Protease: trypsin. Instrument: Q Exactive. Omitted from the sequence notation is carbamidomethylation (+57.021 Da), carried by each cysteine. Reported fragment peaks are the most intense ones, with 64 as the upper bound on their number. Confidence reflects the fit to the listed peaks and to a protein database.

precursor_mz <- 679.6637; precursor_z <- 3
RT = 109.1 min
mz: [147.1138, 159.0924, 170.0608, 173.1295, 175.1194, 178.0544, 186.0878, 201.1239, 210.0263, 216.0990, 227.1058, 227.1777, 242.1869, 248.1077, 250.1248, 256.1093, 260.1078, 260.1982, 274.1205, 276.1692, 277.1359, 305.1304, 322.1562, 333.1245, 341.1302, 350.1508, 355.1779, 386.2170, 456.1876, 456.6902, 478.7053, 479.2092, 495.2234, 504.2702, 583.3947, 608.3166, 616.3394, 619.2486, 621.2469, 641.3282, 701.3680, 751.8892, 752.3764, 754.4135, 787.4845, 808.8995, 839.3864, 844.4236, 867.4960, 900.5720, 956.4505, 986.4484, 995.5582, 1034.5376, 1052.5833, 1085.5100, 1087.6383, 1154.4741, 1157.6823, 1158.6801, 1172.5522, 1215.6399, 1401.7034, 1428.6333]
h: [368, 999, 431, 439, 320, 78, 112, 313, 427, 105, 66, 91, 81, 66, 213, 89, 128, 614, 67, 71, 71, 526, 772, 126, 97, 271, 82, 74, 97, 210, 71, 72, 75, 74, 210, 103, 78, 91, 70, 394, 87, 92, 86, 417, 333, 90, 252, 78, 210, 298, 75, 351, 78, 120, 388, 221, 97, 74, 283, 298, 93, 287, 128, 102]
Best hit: WYANTGEYGQLLHEDIK
Match confidence: 99%
Calculated monoisotopic mass: 2035.9640 Da; Precursor mass error: +2.6 ppm
Assignments: y1 147.1138, imm W 159.0924, int AN 186.0878, int NT 216.0990, int LL 227.1777, y2-H2O 242.1869, y2 260.1982, a2 322.1562, b2 350.1508, int LHED 495.2234, y4 504.2702, y10²⁺ 608.3166, b5-NH3 619.2486, y5 641.3282, y12²⁺ 701.3680, y13²⁺ 751.8892, y6 754.4135, y14²⁺ 808.8995, y15²⁺ 844.4236, y7 867.4960, y8 995.5582, y9 1052.5833, y10 1215.6399, y12 1401.7034